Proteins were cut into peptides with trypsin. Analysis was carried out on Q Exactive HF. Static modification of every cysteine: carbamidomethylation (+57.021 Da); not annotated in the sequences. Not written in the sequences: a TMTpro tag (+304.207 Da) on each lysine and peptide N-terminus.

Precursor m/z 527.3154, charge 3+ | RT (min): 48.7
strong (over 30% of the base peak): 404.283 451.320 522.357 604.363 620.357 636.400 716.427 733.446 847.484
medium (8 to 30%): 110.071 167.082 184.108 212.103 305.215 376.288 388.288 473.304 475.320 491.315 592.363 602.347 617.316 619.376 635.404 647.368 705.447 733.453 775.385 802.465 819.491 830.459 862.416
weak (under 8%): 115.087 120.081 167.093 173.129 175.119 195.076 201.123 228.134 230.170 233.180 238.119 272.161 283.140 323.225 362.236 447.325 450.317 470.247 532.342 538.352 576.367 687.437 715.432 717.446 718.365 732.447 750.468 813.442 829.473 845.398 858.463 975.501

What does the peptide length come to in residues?
Peptide length = 9 residues.

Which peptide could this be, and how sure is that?
VSELNPNAK
Estimated confidence: very high

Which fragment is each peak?
b3 = 620.36 | b4 = 733.45 | b5 = 847.48 | y2 = 522.36 | y1 = 451.32 | y3 = 636.40 | b1 = 404.28 | y4-17 = 716.43 | internal-NP = 212.10 | y4 = 733.45 | y3-17 = 619.38 | b3-18 = 602.35 | b2 = 491.32 | tag ion = 305.22 | a3 = 592.36 | a5 = 819.49 | a4 = 705.45 | b2-18 = 473.30 | b5-17 = 830.46 | a1 = 376.29 | internal-NP-28 = 184.11 | internal-PNA = 283.14 | b4-18 = 715.43 | internal-LN = 228.13 | b5-18 = 829.47

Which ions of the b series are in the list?
b1, b2, b3, b4 and b5.